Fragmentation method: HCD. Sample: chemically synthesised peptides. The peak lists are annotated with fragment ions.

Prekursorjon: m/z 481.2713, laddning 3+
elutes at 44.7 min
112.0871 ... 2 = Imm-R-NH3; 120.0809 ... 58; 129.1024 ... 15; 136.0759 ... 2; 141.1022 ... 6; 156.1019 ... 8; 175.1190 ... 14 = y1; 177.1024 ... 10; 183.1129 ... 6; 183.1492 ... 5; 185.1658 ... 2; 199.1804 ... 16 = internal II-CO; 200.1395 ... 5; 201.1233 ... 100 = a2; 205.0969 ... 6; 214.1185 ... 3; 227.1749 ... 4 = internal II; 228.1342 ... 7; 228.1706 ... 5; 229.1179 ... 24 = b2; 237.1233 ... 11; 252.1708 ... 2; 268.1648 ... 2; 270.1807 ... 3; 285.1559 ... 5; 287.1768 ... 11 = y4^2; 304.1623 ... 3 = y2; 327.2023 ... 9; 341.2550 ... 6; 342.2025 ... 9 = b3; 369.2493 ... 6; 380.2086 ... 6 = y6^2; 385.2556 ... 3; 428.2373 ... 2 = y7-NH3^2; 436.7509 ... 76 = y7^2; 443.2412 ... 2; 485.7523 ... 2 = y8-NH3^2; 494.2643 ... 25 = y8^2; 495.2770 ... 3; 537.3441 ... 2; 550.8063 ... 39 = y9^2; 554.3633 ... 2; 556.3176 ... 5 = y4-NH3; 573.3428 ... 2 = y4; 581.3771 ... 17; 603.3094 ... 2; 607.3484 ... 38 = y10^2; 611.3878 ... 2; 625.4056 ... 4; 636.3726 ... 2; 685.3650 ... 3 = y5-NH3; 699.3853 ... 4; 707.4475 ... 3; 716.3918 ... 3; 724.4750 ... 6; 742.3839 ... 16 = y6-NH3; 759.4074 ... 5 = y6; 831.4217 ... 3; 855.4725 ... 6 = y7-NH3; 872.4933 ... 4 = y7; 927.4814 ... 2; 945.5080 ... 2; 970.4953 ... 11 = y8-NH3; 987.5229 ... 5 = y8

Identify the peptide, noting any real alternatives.
DIIIDLGEIRER - 0.99